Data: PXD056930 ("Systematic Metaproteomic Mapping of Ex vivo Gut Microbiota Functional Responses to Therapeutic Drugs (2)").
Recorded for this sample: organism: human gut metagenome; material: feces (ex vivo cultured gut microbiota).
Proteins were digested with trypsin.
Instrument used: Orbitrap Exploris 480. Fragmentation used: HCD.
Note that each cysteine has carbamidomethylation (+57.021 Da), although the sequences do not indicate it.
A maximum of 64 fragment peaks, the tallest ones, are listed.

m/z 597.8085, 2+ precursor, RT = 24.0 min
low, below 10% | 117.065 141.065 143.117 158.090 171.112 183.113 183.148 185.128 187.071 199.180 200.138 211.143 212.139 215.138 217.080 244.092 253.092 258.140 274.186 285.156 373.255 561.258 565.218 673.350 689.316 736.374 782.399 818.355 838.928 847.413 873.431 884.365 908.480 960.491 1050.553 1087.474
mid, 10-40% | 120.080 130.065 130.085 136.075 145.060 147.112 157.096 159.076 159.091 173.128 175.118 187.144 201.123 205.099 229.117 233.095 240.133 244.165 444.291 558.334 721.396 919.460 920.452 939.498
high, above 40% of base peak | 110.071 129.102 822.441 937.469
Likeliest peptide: GSIDTYNAVVR
Conf.: very strong
Modifications: none | Elemental formula: C51H83N15O18 | Matched intensity: 51% | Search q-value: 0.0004 | Precursor neutral mass: 1193.602 Da
Matched peaks:
ion	m/z
a2+	117.07
imm(Y)	136.08
int(AV-CO)	143.12
b2+	145.06
y1-NH3+	158.09
int(AV)	171.11
int(SI-CO)	173.13
y1+	175.12
int(SI-H2O)	183.11
int(SI)	201.12
int(DT)	217.08
int(ID)	229.12
b3-H2O+	240.13
y2+	274.19
int(NAV)	285.16
y3+	373.26
y4+	444.29
y5+	558.33
y6+	721.40
y7+	822.44
y8-H2O+	919.46
y8+	937.47
y9+	1050.55